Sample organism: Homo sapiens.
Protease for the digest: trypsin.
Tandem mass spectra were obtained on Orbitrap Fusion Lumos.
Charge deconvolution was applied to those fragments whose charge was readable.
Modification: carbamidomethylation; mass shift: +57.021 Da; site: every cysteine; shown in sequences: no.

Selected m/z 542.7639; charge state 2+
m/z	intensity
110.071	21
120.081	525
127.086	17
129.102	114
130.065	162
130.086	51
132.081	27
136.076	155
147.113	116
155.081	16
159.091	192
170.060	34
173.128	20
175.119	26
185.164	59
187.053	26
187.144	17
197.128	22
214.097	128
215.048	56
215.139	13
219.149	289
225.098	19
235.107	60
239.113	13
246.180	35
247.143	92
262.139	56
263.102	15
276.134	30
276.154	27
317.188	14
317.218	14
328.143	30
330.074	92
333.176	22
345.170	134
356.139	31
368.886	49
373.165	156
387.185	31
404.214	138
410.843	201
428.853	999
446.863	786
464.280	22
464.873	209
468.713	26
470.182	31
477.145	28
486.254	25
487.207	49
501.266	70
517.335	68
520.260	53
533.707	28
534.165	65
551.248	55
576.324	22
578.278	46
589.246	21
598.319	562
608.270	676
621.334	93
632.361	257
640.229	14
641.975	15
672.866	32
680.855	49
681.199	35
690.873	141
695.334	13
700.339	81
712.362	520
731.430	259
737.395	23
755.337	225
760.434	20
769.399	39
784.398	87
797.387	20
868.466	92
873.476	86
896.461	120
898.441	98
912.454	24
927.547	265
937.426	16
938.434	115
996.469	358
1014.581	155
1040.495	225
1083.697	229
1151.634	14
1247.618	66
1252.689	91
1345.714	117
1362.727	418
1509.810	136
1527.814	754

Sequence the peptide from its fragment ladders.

The uncharged mass of the precursor at m/z 542.7639 (2+) is 1083.513 Da.

y series from the C-terminal end, starting value H2O + H+ (19.018):
y1 147.113: +128.095 = K
y2 276.154: +129.041 = E
y3 404.214: +128.060 = Q
y4 501.266: +97.052 = P
y5 598.319: +97.053 = P
y6 712.362: +114.043 = N
y7 898.441: +186.079 = W
Beyond the last y ion, up to the whole peptide (MH+): 186.08 = W

b series (read from the N-terminus; start 1.007, a proton):
b2 373.165: +372.158 = tentatively W + W
b3 487.207: +114.042 = N

The sequence assigned to this spectrum is WWNPPQEK, and its computed mass is 1083.514 Da.

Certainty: 99%
Peak labels: 598.319 y5, 712.362 y6, 159.091 W immonium, 373.165 b2, 404.214 y3, 345.170 a2, 147.113 y1, 129.102 y1-H2O, 898.441 y7, 501.266 y4, 130.086 y1-NH3, 487.207 b3, 470.182 b3-NH3, 387.185 y3-NH3, 276.154 y2, 695.334 y6-NH3